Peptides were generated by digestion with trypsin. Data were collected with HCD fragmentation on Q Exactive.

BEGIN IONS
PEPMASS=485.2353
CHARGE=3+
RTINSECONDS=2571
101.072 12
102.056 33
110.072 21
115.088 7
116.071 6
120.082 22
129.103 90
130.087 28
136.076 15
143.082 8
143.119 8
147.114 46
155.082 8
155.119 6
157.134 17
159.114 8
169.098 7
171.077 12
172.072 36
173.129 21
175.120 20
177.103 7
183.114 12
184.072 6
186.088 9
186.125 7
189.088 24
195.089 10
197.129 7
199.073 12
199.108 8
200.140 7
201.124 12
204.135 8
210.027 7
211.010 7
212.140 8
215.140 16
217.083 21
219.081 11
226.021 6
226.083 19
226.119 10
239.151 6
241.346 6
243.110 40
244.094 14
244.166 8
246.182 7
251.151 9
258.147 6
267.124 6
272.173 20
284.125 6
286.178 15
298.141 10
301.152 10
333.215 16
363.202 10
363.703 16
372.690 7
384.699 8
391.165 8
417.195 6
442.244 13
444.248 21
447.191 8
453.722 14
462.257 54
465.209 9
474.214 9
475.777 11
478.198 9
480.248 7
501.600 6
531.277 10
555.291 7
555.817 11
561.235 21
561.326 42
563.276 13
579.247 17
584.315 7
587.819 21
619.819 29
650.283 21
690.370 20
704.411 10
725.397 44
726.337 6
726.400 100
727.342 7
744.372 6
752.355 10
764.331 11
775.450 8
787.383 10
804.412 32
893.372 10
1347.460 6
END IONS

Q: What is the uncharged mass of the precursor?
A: With 1.00728 as the proton mass, (m/z − 1.00728) × 3 = 1452.684 Da.

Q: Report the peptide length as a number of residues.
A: 13 residues long.

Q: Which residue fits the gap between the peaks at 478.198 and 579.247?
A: Difference 101.049, in line with threonine (T) (residue mass 101.048).

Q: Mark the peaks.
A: 147.114 = y(1), 246.182 = y(2), 333.215 = y(3), 462.257 = y(4), 561.326 = y(5), 690.370 = y(6), 804.412 = y(7), 391.165 = b(3), 478.198 = b(4), 579.247 = b(5), 650.283 = b(6), 764.331 = b(7), 893.372 = b(8), 447.191 = b(8)²⁺, 129.103 = y(1)-H2O, 130.087 = y(1)-NH3, 444.248 = y(4)-H2O, 787.383 = y(7)-NH3, 212.140 = b(2)-CH4SO, 102.056 = imm. E

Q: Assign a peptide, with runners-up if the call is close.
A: KM(ox)DSTANEVESVK
Confidence: high
Other contenders: n/a